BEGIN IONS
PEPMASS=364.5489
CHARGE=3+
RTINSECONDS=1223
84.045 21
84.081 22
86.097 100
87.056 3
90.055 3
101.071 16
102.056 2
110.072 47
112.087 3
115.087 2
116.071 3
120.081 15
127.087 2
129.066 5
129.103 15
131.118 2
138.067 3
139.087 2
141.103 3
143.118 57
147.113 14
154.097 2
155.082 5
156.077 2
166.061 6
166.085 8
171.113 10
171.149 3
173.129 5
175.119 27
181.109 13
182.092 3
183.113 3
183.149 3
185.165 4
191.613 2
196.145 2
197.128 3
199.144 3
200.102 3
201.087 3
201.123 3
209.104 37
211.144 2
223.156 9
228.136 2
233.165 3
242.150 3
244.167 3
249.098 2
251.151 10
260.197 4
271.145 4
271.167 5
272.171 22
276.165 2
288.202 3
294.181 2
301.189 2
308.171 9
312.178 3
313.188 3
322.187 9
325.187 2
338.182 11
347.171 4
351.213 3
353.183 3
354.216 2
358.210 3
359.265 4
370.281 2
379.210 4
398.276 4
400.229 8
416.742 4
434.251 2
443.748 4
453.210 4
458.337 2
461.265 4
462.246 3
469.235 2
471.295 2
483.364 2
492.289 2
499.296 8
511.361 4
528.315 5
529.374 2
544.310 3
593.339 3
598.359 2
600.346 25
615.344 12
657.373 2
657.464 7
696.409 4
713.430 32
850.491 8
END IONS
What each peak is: 175.119 (y1 +R), 272.171 (y2 +P), 400.229 (y3 +Q), 499.296 (y4 +V), 600.346 (y5 +T), 713.430 (y6 +L), 850.491 (y7 +H), 461.265 (y8++ +A), 171.113 (b2 +AV), 242.150 (b3 +A), 379.210 (b4 +H), 492.289 (b5 +L), 593.339 (b6 +T), 696.409 (y6-NH3), 416.742 (y7-H2O++), 143.118 (a2), 351.213 (a4), 173.129 (internal TV-CO), 181.109 (internal AH-CO), 183.113 (internal TV-H2O), 201.123 (internal TV), 209.104 (internal AH), 223.156 (internal HL-CO), 228.136 (internal VQ), 251.151 (internal HL), 308.171 (internal VAH), 322.187 (internal AHL), 325.187 (internal VQP), 84.045 (imm Q-NH3), 86.097 (imm L/I), 101.071 (imm Q), 110.072 (imm H), 112.087 (imm R-NH3)
Top hit: AVAHLTVQPR (99%)
Formula: C48H82N16O13; Calculated mass: 1090.6247 Da; Error: +0.1 ppm; Matched intensity: 65%; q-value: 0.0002; Neutral mass: 1090.625 Da

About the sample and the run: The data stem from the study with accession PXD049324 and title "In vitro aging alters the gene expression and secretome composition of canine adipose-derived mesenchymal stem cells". The sample is from Canis lupus familiaris. The study asks how in vitro aging (serial passaging) of canine adipose-derived mesenchymal stem cells changes their gene expression and secretome. Conditioned serum-free medium was collected from cells of six donors at passages 3 and 6 and analysed by LC-MS/MS proteomics. 48 h serum-free DMEM conditioned medium; TCA/deoxycholate precipitation, DTT/IAA, trypsin digestion; EASY-nLC 1200 C18 2 h gradient; Q Exactive Plus DDA top-12. Digestion was done with trypsin. These spectra were measured on Q Exactive Plus.